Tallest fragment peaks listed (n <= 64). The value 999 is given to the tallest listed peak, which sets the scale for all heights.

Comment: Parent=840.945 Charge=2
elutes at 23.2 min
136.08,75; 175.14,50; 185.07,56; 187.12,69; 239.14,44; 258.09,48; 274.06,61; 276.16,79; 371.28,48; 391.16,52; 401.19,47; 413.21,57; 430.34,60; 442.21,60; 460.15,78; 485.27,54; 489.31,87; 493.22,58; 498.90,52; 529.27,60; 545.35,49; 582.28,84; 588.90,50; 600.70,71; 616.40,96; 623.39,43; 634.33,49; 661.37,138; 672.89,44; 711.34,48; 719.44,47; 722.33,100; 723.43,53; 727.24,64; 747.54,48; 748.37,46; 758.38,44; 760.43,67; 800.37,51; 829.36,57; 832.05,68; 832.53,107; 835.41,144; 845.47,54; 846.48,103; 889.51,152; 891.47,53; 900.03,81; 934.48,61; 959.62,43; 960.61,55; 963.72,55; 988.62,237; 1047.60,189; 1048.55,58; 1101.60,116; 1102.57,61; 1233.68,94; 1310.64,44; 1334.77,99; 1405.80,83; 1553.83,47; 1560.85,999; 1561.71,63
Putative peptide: KFATSVLVINDGSSDK (prob. 99%)
PTMs: none; Formula: C73H121N19O26; Calculated mass: 1679.8730 Da; Intensity explained: 29%; Bonds covered: 8 of 15; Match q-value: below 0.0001; Protein match: Glycosyl transferase family 2 (Nmar_0165, A9A1U0); Residues: 39-54; Precursor neutral mass: 1679.875 Da
Peak assignments:
136.08,75 <none>; 175.14,50 <none>; 185.07,56 <none>; 187.12,69 <none>; 239.14,44 <none>; 258.09,48 <b2-H2O>; 274.06,61 <none>; 276.16,79 <b2>; 371.28,48 <none>; 391.16,52 <none>; 401.19,47 <none>; 413.21,57 <none>; 430.34,60 <b4-H2O>; 442.21,60 <none>; 460.15,78 <none>; 485.27,54 <none>; 489.31,87 <none>; 493.22,58 <y5>; 498.90,52 <none>; 529.27,60 <none>; 545.35,49 <none>; 582.28,84 <none>; 588.90,50 <none>; 600.70,71 <none>; 616.40,96 <b6-H2O>; 623.39,43 <none>; 634.33,49 <b6>; 661.37,138 <none>; 672.89,44 <none>; 711.34,48 <none>; 719.44,47 <a7>; 722.33,100 <y7>; 723.43,53 <y7 isotope>; 727.24,64 <none>; 747.54,48 <b7>; 748.37,46 <none>; 758.38,44 <none>; 760.43,67 <none>; 800.37,51 <none>; 829.36,57 <none>; 832.05,68 <precursor-H2O 2+>; 832.53,107 <none>; 835.41,144 <y8>; 845.47,54 <none>; 846.48,103 <b8>; 889.51,152 <none>; 891.47,53 <none>; 900.03,81 <none>; 934.48,61 <y9>; 959.62,43 <b9>; 960.61,55 <none>; 963.72,55 <none>; 988.62,237 <none>; 1047.60,189 <y10>; 1048.55,58 <y10 isotope>; 1101.60,116 <none>; 1102.57,61 <none>; 1233.68,94 <y12>; 1310.64,44 <none>; 1334.77,99 <y13>; 1405.80,83 <y14>; 1553.83,47 <none>; 1560.85,999 <none>; 1561.71,63 <none>

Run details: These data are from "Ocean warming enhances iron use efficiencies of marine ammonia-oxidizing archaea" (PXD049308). Origin (species): Nitrosopumilus maritimus SCM1. Sample details: strain: SCM1; material: whole cells; medium: trace metal clean medium with 1 mM ammonia. Digestion of the proteins employed trypsin. Instrument for these spectra: Orbitrap Fusion. Fragments were measured at unit resolution, so match them within 0.5 m/z.